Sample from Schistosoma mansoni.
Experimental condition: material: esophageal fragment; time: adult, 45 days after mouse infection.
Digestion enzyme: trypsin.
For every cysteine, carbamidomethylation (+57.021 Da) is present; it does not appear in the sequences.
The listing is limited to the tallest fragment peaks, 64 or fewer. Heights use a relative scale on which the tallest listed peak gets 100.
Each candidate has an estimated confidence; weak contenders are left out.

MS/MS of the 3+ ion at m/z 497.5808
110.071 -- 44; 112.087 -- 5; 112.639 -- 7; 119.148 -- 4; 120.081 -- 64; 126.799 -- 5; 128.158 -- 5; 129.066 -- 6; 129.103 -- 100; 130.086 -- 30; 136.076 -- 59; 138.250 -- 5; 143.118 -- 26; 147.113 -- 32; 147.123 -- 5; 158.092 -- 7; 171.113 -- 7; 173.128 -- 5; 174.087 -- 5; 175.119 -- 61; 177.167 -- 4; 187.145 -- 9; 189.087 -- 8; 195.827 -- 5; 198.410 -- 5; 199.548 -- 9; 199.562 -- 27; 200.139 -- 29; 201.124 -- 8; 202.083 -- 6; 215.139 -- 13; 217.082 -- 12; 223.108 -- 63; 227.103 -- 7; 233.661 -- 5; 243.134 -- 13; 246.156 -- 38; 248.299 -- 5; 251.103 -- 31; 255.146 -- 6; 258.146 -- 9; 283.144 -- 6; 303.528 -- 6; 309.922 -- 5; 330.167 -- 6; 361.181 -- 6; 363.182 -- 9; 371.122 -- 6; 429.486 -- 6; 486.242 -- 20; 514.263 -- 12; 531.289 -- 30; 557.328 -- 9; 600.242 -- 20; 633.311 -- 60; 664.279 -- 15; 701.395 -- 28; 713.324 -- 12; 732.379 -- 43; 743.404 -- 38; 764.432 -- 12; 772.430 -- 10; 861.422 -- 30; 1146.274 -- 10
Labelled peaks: 112.09 [imm R-NH3], 158.09 [y1-NH3], 175.12 [y1], 187.15 [a2], 215.14 [b2], 246.16 [y2], 361.18 [y3], 514.26 [y5-NH3], 531.29 [y5], 600.24 [b6-H2O], 701.40 [y7], 772.43 [y8]
Assignment: ITGADCTAGLGIDAR (confidence 0.99)
Modifications: only the fixed ones | Chemical formula: C60H103N19O23S | Calculated monoisotopic mass: 1489.7195 Da | Source protein: Putative 4.1 G protein (A0A3Q0KRX1) | Neutral mass: 1489.721 Da | Order not shown by the fragments: I1-T2, G3-T7, G9-L10, G11-I12